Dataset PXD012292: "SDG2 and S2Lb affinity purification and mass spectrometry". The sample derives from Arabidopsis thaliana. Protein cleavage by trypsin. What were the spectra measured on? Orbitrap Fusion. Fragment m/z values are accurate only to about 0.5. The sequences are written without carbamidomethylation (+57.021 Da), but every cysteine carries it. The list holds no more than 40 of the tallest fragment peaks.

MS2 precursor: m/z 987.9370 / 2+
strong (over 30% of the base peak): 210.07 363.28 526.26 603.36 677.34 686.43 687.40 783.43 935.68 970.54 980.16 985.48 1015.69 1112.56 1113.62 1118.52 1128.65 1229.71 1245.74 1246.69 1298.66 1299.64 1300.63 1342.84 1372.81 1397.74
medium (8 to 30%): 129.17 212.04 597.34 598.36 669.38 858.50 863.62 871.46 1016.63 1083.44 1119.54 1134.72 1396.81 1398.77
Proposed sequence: AETEM[+15.9949]VWQNSWAYSTR
ID confidence: probable
Alternatives: n/a
Mods: oxidation on M5
Chemical formula: C86H123N23O29S
Theoretical neutral mass: 1973.8578 Da
Precursor error: +0.8 ppm
Matched intensity: 31%
Backbone bonds with an ion: 7 of 15
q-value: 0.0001
Precursor neutral mass: 1973.859 Da
Assigned peaks: 363.28: y3, 526.26: y4, 597.34: y5, 677.34: b6, 783.43: y6, 1112.56: y9, 1113.62: y9 M+1, 1298.66: y10, 1299.64: y10 M+1, 1397.74: y11, 1398.77: y11 M+1